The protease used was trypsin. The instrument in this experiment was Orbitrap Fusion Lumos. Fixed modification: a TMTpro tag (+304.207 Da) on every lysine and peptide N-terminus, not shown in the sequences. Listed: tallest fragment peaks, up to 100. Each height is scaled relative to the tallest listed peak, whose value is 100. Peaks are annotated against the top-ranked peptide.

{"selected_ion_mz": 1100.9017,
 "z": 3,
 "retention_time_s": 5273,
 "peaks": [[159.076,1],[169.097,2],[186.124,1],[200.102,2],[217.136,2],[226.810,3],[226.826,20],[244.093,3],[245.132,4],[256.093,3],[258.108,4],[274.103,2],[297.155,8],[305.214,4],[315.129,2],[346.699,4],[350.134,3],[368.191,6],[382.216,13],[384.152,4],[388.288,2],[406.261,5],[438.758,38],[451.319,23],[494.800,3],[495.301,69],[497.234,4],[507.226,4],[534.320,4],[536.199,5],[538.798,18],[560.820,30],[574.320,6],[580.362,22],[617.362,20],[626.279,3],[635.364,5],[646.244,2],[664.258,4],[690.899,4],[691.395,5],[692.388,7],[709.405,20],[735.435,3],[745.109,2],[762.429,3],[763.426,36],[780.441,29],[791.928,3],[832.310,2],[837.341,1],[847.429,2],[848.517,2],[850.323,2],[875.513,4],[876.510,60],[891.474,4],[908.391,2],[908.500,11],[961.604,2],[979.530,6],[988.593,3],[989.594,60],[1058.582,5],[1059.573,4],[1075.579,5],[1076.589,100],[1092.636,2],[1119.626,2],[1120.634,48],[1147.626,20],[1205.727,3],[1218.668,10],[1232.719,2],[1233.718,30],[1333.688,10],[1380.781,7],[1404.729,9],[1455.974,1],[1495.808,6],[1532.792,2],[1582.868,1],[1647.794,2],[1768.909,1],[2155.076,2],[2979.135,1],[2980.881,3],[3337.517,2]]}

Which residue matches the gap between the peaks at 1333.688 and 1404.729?
The gap is 71.041, which matches alanine (A), residue mass 71.037.

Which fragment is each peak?
159.076	internal TG
169.097	internal AP
200.102	internal AQ
217.136	internal IM-CO
244.093	internal ADG
245.132	internal IM
256.093	internal DSA-H2O
258.108	internal AAD
274.103	internal DSA
297.155	internal PAQ
305.214	whole tag
315.129	internal ADGA
350.134	internal FDS
368.191	internal APAQ
406.261	b1
451.319	y1
497.234	internal PAQAE
507.226	internal MIFD
534.320	b2
538.798	y7 2+
574.320	y8 2+
580.362	y2
617.362	b3-H2O
626.279	internal PAQAEE
635.364	b3
691.395	y3-H2O
692.388	b4
709.405	y3
735.435	a5
762.429	y4-H2O
763.426	b5
780.441	y4
848.517	a6
876.510	b6
891.474	y5-NH3
908.500	y5
961.604	a7
979.530	y6
989.594	b7
1058.582	y7-H2O
1076.589	y7
1092.636	a8
1120.634	b8
1147.626	y8
1205.727	a9
1218.668	y9
1233.718	b9
1333.688	y10
1380.781	b10
1404.729	y11
1495.808	b11
1532.792	y13
1768.909	b14

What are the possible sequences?
TQTGALIMIFDSADGAADAAPAQAEEK (99%)